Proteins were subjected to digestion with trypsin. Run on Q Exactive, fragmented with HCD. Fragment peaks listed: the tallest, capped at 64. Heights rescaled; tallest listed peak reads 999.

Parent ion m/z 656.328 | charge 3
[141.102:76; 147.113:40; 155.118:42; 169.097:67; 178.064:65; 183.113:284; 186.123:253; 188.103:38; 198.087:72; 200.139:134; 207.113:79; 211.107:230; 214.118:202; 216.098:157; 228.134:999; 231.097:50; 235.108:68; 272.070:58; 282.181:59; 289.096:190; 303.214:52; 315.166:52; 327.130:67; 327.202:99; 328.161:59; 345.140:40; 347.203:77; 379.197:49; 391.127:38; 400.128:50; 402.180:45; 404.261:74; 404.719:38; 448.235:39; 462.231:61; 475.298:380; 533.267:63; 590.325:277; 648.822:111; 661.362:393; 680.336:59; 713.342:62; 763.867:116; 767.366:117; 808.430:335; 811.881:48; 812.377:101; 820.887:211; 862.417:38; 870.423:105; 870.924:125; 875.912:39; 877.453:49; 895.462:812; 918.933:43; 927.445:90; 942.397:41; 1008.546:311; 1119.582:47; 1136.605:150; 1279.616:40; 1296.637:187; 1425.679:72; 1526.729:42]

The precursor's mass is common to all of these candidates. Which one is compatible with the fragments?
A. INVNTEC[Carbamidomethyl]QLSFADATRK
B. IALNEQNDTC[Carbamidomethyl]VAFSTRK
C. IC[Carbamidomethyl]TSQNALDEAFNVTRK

A, peptide INVNTEC[Carbamidomethyl]QLSFADATRK. The number of matched b and y ions is 23 for A, 4 for B and 4 for C.

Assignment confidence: high
Assignments:
y1: 147.11
int NV-28: 186.12
int NT-28: 188.10
int NT-18: 198.09
a2: 200.14
int SF-28: 207.11
b2-17: 211.11
int NV: 214.12
int NT: 216.10
b2: 228.13
int TE: 231.10
int SF: 235.11
int C[Carbamidomethyl]Q: 289.10
y2: 303.21
int VNT: 315.17
int NTE-18: 327.13
b3: 327.20
int NVN: 328.16
int NTE: 345.14
int TEC[Carbamidomethyl]: 391.13
int C[Carbamidomethyl]QL: 402.18
y3: 404.26
y7^2+: 404.72
y8^2+: 448.24
y4: 475.30
y5: 590.33
y11^2+: 648.82
y6: 661.36
y12^2+: 713.34
y13^2+: 763.87
y7: 808.43
y14-18^2+: 811.88
y14-17^2+: 812.38
y14^2+: 820.89
y15^2+: 870.42
y15^2+ iso1: 870.92
y8-18: 877.45
y8: 895.46
y16-17^2+: 918.93
y16^2+: 927.45
b8-17: 942.40
y9: 1008.55
y10-17: 1119.58
y10: 1136.61
y11-17: 1279.62
y11: 1296.64
y12: 1425.68
y13: 1526.73